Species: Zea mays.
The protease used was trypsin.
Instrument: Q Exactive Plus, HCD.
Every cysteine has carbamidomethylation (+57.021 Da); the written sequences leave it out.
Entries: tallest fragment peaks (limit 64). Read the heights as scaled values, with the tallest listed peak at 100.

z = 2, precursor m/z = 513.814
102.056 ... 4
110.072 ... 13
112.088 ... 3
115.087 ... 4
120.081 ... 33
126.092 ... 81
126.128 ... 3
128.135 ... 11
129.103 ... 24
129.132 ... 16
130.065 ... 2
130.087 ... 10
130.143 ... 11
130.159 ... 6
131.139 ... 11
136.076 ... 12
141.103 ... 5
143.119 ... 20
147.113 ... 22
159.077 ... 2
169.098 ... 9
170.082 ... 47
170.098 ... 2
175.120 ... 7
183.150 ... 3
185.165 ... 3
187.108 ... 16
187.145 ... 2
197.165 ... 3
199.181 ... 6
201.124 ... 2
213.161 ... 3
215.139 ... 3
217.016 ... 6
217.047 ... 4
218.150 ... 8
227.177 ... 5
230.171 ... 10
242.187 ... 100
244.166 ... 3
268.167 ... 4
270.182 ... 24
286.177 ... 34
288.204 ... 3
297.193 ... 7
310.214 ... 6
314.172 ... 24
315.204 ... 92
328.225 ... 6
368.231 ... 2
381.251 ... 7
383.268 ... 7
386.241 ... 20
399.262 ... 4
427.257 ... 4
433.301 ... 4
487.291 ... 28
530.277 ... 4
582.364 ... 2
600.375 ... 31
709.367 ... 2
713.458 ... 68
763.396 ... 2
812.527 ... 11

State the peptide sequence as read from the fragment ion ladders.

The neutral mass of the precursor (m/z 513.814, 2+) is 1025.613 Da.

With water plus a proton (19.018) as the starting point, the y ladder from the C-terminus reads:
y1 147.113: +128.095 = K
y2 218.150: +71.037 = A
y3 315.204: +97.054 = P
y4 386.241: +71.037 = A
y5 487.291: +101.050 = T
y6 600.375: +113.084 = L/I
y7 713.458: +113.083 = L/I
y8 812.527: +99.069 = V
Gap from the last y ion to MH+: 214.09 = a gap that could be D + V

With a proton (1.007) as the starting point, the b ladder from the N-terminus reads:
b? 314.172: +313.165 = an unassigned stretch
b? 427.257: +113.085 = L/I

That gives [214.09 Da]VLLTAPAK; these steps do not settle the rest. Any L could be I.

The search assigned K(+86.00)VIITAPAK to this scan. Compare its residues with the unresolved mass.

214.09: K(+86.00), 214.095 by calculation
Total: 1025.612 Da calculated, 1025.613 Da from the precursor.

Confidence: secure
Identified fragments: {"129.103": "y1-18", "130.087": "y1-17", "141.103": "internal AP-28", "147.113": "y1", "169.098": "internal AP", "170.098": "internal AP isotope", "185.165": "internal VI-28", "187.108": "a1", "187.145": "internal IT-28", "199.181": "internal II-28", "201.124": "y2-17", "213.161": "internal VI", "215.139": "internal IT", "218.150": "y2", "227.177": "internal II", "286.177": "a2", "297.193": "y3-18", "310.214": "internal IIT-18", "314.172": "b2", "315.204": "y3", "328.225": "internal IIT", "368.231": "y4-18", "386.241": "y4", "399.262": "a3", "427.257": "b3", "487.291": "y5", "582.364": "y6-18", "600.375": "y6", "713.458": "y7", "812.527": "y8"}